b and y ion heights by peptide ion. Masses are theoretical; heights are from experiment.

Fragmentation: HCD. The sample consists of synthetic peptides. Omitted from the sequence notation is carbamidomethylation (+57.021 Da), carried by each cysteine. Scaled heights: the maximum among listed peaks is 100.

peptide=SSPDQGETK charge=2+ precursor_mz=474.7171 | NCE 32
(147.113,5%) <y1>
(175.071,17%) <b2>
(248.160,15%) <y2>
(387.685,100%) <y7++>
(431.201,4%) <y8++>
(434.225,8%) <y4>
(562.283,15%) <y5>
(677.310,26%) <y6>
(774.363,43%) <y7>

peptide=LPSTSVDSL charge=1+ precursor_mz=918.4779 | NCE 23
(211.144,8%) <b2>
(298.176,4%) <b3>
(334.161,3%) <y3>
(399.224,19%) <b4>
(433.229,2%) <y4>
(486.256,26%) <b5>
(520.261,4%) <y5>
(585.324,61%) <b6>
(621.309,15%) <y6>
(700.351,100%) <b7>
(708.341,10%) <y7>
(787.383,44%) <b8>
(805.394,47%) <y8>

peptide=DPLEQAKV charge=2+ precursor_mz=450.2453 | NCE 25
(118.086,18%) <y1>
(213.087,37%) <b2>
(246.181,20%) <y2>
(317.218,17%) <y3>
(326.171,29%) <b3>
(344.205,18%) <y6++>
(391.706,23%) <b7++>
(392.732,100%) <y7++>
(445.277,33%) <y4>
(455.214,22%) <b4>
(574.320,70%) <y5>
(583.272,11%) <b5>
(654.309,29%) <b6>
(687.404,49%) <y6>
(782.404,10%) <b7>
(784.456,2%) <y7>

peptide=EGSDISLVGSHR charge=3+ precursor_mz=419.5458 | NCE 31
(175.119,12%) <y1>
(187.071,1%) <b2>
(200.109,2%) <y3++>
(228.619,6%) <y4++>
(278.154,16%) <y5++>
(312.178,4%) <y2>
(334.696,5%) <y6++>
(378.212,13%) <y7++>
(389.130,2%) <b4>
(399.210,9%) <y3>
(434.754,5%) <y8++>
(456.231,100%) <y4>
(492.267,3%) <y9++>
(555.300,68%) <y5>
(589.246,2%) <b6>
(668.384,12%) <y6>
(755.416,20%) <y7>

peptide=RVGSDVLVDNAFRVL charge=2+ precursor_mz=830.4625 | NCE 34
(132.102,10%) <y1>
(231.170,9%) <y2>
(364.208,7%) <b7++>
(387.271,7%) <y3>
(515.257,83%) <b5>
(563.796,8%) <b11++>
(605.377,9%) <y5>
(614.326,9%) <b6>
(715.381,57%) <b13++>
(719.420,100%) <y6>
(727.410,38%) <b7>
(764.915,11%) <b14++>
(826.478,17%) <b8>
(834.447,12%) <y7>
(933.515,11%) <y8>
(941.505,82%) <b9>
(1046.599,8%) <y9>
(1055.548,12%) <b10>
(1126.585,20%) <b11>
(1145.668,56%) <y10>
(1273.654,11%) <b12>
(1404.748,11%) <y13>
(1503.817,12%) <y14>

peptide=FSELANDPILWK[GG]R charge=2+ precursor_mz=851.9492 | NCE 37
(175.119,14%) <y1>
(235.108,9%) <b2>
(364.150,12%) <b3>
(417.257,7%) <y2>
(603.336,14%) <y3>
(716.420,11%) <y4>
(926.557,100%) <y6>
(1041.584,11%) <y7>
(1155.627,21%) <y8>
(1226.664,21%) <y9>
(1339.748,6%) <y10>

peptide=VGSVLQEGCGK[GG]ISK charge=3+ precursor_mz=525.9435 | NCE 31
(147.113,21%) <y1>
(157.097,36%) <b2>
(234.145,38%) <y2>
(244.129,39%) <b3>
(323.698,5%) <y5++>
(343.198,15%) <b4>
(347.229,26%) <y3>
(403.713,13%) <y6++>
(432.224,12%) <y7++>
(456.282,12%) <b5>
(496.745,5%) <y8++>
(560.774,25%) <y9++>
(584.340,8%) <b6>
(589.367,8%) <y4>
(617.316,73%) <y10++>
(646.388,57%) <y5>
(710.367,26%) <y12++>
(738.877,46%) <y13++>
(806.419,37%) <y6>
(863.440,100%) <y7>
(992.483,99%) <y8>
(1120.542,46%) <y9>
(1233.626,18%) <y10>

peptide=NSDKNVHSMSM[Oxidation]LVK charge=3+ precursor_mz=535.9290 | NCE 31
(147.113,87%) <y1>
(202.082,36%) <b2>
(246.181,30%) <y2>
(317.109,4%) <b3>
(359.265,5%) <y3>
(398.191,30%) <b7++>
(441.707,21%) <b8++>
(445.204,5%) <b4>
(474.736,38%) <y8++>
(507.227,5%) <b9++>
(550.743,27%) <b10++>
(559.247,8%) <b5>
(581.291,18%) <y10++>
(593.333,20%) <y5>
(624.261,66%) <b11++>
(645.339,34%) <y11++>
(658.315,51%) <b6>
(680.803,37%) <b12++>
(702.852,63%) <y12++>
(724.373,35%) <y6>
(746.368,83%) <y13++>
(811.405,100%) <y7>
(948.464,26%) <y8>

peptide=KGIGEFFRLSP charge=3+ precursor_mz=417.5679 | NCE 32
(116.071,100%) <y1>
(186.124,4%) <b2>
(203.103,13%) <y2>
(299.208,13%) <b3>
(356.229,16%) <b4>
(468.259,38%) <b8++>
(472.288,12%) <y4>
(485.272,25%) <b5>
(524.801,7%) <b9++>
(568.317,13%) <b10++>
(619.356,35%) <y5>
(632.340,4%) <b6>
(766.425,11%) <y6>
(779.409,3%) <b7>